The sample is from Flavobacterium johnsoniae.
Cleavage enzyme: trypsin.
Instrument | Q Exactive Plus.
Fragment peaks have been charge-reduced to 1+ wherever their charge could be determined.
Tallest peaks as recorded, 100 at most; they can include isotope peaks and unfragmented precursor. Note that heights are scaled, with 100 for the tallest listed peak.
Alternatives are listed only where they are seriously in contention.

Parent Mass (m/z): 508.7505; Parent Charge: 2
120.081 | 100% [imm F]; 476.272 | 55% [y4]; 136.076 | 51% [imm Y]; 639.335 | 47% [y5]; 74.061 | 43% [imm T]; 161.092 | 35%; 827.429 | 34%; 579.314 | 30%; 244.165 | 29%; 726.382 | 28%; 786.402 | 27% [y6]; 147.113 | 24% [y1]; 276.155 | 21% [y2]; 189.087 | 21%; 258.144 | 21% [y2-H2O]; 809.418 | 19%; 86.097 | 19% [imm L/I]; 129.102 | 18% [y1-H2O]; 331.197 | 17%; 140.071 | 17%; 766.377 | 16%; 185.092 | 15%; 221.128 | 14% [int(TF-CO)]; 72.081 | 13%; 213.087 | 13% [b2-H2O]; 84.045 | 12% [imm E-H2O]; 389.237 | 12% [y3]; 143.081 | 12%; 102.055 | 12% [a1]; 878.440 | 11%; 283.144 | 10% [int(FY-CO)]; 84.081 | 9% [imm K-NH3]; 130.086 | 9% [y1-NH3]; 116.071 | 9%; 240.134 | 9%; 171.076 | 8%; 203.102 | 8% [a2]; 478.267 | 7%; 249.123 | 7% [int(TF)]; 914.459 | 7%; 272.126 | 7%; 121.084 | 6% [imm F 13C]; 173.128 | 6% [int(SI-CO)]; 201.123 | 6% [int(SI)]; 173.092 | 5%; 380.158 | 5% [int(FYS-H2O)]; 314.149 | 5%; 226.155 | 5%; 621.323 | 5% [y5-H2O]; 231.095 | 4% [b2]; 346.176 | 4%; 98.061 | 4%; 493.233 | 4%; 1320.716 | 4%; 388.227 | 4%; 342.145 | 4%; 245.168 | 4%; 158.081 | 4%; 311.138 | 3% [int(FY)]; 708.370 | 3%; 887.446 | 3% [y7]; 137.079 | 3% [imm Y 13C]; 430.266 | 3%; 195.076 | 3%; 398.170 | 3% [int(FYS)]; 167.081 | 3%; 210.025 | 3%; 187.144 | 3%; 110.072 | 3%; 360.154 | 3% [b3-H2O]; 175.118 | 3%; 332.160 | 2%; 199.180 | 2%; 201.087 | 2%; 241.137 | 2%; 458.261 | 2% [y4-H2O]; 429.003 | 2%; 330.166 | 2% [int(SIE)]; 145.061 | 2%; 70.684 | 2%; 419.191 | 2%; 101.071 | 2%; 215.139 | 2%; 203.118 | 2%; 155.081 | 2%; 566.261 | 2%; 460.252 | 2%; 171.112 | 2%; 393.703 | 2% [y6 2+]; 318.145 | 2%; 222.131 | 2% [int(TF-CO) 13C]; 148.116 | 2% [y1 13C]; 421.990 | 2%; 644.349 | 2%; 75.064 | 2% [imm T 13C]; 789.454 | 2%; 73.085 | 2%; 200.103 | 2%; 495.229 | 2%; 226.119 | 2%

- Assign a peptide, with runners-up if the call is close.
  ETFYSIEK
Probability: 99%

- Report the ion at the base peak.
  The peak at m/z 120.081 is the ion imm F, which here means the immonium ion of phenylalanine.